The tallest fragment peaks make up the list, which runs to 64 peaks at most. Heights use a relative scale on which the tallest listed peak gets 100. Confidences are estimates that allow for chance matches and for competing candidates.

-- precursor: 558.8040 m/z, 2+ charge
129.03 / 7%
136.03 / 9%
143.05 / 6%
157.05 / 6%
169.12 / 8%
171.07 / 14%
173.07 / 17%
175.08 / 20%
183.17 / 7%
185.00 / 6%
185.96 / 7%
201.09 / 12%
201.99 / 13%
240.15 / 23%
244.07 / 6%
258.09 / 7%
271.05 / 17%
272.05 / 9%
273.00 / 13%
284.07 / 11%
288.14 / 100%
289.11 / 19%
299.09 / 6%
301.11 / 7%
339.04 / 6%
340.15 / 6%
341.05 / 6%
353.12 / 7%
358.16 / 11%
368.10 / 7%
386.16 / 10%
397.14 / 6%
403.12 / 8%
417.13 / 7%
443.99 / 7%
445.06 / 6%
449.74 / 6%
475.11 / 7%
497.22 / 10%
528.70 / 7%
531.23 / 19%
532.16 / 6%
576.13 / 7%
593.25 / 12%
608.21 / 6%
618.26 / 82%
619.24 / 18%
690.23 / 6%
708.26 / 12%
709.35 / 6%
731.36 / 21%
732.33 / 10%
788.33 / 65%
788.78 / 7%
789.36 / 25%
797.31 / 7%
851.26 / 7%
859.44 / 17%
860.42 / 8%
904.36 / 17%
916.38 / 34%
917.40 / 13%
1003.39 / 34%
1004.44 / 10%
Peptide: LSGAGLSGADLR
How sure: confident, 99%
Precursor error: -0.0 ppm
Cleavages seen: 10 of 11
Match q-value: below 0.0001
Source protein: Pentapeptide repeat (Tery_0271, Q119S0)
Neutral mass: 1115.593 Da
Order taken from the database: G8-A9
Explained peaks:
y_1	175.08
y_2	288.14
y_3	403.12
y_5	531.23
y_6	618.26
y_7	731.36
y_8	788.33
y_9	859.44
y_10	916.38
y_11	1003.39
b_2	201.09
b_3	258.09
b_5	386.16
y_1-H2O	157.05
y_2-NH3	271.05
b_2-H2O	183.17
b_3-H2O	240.15
b_5-H2O	368.10
a_2	173.07
a_4	301.11
a_5	358.16
y_5 13C	532.16
y_6 13C	619.24
y_7 13C	732.33
y_9 13C	860.42
y_10 13C	917.40
y_11 13C	1004.44

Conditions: Sample origin: Trichodesmium erythraeum IMS101. Sample conditions: strain: IMS101. The proteins were cleaved with trypsin. For these measurements the instrument was Orbitrap Fusion. Fragment masses are of low resolution, good to about 0.5 m/z.